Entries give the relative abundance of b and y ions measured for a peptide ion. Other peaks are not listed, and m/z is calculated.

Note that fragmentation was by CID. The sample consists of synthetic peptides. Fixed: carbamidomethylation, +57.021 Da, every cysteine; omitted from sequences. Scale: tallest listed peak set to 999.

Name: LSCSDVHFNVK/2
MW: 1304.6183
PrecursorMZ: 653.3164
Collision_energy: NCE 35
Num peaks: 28
201.123 16 b2
246.181 25 y2
322.679 3 y5^2+
360.224 78 y3
361.154 30 b3
372.214 6 y6^2+
400.174 2 b7^2+
429.727 15 y7^2+
448.186 9 b4
473.243 18 y8^2+
473.708 18 b8^2+
507.293 299 y4
530.729 11 b9^2+
553.258 791 y9^2+
563.213 73 b5
580.264 17 b10^2+
596.774 573 y10^2+
644.352 999 y5
662.281 24 b6
743.420 203 y6
799.340 213 b7
858.447 157 y7
945.479 307 y8
946.409 186 b8
1060.452 79 b9
1105.510 134 y9
1159.520 173 b10
1192.542 24 y10

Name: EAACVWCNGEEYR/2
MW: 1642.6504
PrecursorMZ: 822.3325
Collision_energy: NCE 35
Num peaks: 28
272.124 12 b3
338.182 97 y2
384.170 2 y6^2+
432.155 32 b4
464.185 8 y7^2+
467.225 107 y3
531.223 95 b5
557.225 26 y8^2+
596.267 43 y4
606.759 16 y9^2+
653.289 170 y5
686.774 220 y10^2+
717.302 135 b6
722.293 168 y11^2+
757.811 39 y12^2+
767.332 287 y6
877.333 66 b7
927.362 576 y7
991.376 26 b8
1048.397 10 b9
1113.442 999 y8
1177.440 49 b10
1212.510 215 y9
1306.483 43 b11
1372.541 80 y10
1443.578 11 y11
1469.546 63 b12
1514.615 3 y12

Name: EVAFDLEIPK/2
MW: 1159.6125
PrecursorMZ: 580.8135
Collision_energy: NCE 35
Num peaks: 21
229.118 84 b2
244.166 533 y2
300.155 34 b3
300.192 34 y5^2+
357.250 192 y3
357.705 192 y6^2+
431.239 116 y7^2+
447.224 33 b4
466.758 240 y8^2+
486.292 196 y4
516.292 11 y9^2+
562.251 36 b5
599.376 282 y5
675.335 20 b6
714.403 999 y6
804.377 50 b7
861.472 296 y7
917.461 176 b8
932.509 452 y8
1014.514 6 b9
1031.577 1 y9

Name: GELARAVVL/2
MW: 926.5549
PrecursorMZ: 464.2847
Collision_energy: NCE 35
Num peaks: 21
132.102 20 y1
187.071 42 b2
231.170 472 y2
279.192 1 y5^2+
299.669 2 b6^2+
300.155 44 b3
314.711 1 y6^2+
330.239 15 y3
349.203 94 b7^2+
371.193 99 b4
371.253 99 y7^2+
398.737 999 b8^2+
401.276 19 y4
435.774 1 y8^2+
527.294 48 b5
557.377 42 y5
598.331 31 b6
628.414 95 y6
697.399 834 b7
741.498 104 y7
796.468 635 b8

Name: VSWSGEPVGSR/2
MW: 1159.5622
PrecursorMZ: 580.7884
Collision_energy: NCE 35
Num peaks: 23
175.119 11 y1
187.108 29 b2
258.150 2 y5^2+
262.151 13 y2
319.172 105 y3
351.182 2 y7^2+
373.187 38 b3
418.241 10 y4
460.219 206 b4
487.738 999 y9^2+
515.294 600 y5
517.241 44 b5
531.254 125 y10^2+
644.336 141 y6
646.283 183 b6
701.358 501 y7
743.336 11 b7
788.390 404 y8
842.404 77 b8
899.426 10 b9
974.469 139 y9
986.458 21 b10
1061.501 26 y10

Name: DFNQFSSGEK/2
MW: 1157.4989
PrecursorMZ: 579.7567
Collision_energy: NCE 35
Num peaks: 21
254.124 1 y5^2+
263.103 260 b2
276.155 21 y2
327.658 1 y6^2+
333.177 113 y3
377.146 110 b3
391.688 10 y7^2+
420.209 262 y4
448.709 501 y8^2+
505.204 317 b4
507.241 642 y5
522.243 95 y9^2+
652.273 330 b5
654.309 999 y6
739.305 105 b6
782.368 425 y7
826.337 36 b7
883.358 19 b8
896.411 959 y8
1012.401 169 b9
1043.479 1 y9

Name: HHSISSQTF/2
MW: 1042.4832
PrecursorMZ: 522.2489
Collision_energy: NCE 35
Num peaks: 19
166.086 57 y1
267.134 214 y2
275.125 77 b2
281.640 4 b5^2+
325.156 6 b6^2+
362.157 10 b3
389.186 75 b7^2+
395.193 35 y3
439.709 999 b8^2+
453.719 9 y8^2+
475.241 159 b4
482.225 34 y4
562.273 48 b5
569.257 53 y5
649.305 40 b6
682.341 14 y6
769.373 38 y7
777.364 300 b7
878.411 61 b8

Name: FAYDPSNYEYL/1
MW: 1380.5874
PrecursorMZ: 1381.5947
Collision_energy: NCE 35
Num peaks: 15
424.208 2 y3
497.203 25 b4
587.271 6 y4
594.256 14 b5
681.288 37 b6
701.314 15 y5
788.346 10 y6
795.331 128 b7
885.399 795 y7
958.394 424 b8
1000.426 161 y8
1087.437 702 b9
1163.489 126 y9
1234.526 15 y10
1250.500 999 b10

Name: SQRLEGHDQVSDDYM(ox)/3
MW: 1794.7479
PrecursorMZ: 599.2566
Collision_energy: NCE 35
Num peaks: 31
216.098 1 b2
243.145 1 b4^2+
329.117 35 y2
336.177 1 b6^2+
372.199 1 b3
404.707 2 b7^2+
444.144 6 y3
462.220 8 b8^2+
485.283 6 b4
526.249 18 b9^2+
559.170 8 y4
563.211 6 y9^2+
575.784 87 b10^2+
591.722 2 y10^2+
614.326 6 b5
619.300 18 b11^2+
646.202 11 y5
656.243 1 y11^2+
671.347 1 b6
676.813 23 b12^2+
734.327 253 b13^2+
745.271 3 y6
790.836 3 y13^2+
815.858 999 b14^2+
873.329 1 y7
923.433 2 b8
988.356 1 y8
1051.492 1 b9
1125.415 1 y9
1150.560 1 b10
1182.437 1 y10